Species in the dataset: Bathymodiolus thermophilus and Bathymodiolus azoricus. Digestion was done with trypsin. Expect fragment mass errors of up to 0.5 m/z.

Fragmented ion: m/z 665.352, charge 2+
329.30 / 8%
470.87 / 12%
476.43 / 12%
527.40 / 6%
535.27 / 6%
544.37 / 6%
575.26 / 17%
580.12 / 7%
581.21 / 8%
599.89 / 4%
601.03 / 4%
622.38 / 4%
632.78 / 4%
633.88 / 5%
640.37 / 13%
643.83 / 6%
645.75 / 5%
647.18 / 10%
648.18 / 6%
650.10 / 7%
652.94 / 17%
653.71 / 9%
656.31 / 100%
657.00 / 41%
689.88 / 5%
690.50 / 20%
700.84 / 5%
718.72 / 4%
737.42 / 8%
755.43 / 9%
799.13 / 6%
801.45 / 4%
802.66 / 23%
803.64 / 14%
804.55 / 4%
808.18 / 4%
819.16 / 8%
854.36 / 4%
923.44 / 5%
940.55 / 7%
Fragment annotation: 656.31 -> prec-H2O²⁺, 690.50 -> y6, 640.37 -> b5, 476.43 -> y4, 470.87 -> y8²⁺, 755.43 -> b6, 737.42 -> b6-H2O, 329.30 -> y3, 940.55 -> y8, 527.40 -> b4, 544.37 -> y9²⁺, 622.38 -> b5-H2O
Peptide matches:
1) EIFHIDVFPGR [0.99]
Molecular formula: C63H92N16O16
Theoretical neutral mass: 1328.6877 Da
Matched intensity: 46%
Bond coverage: 7 of 10
Order not fixed by the main ion series: E1-I2, P9-R11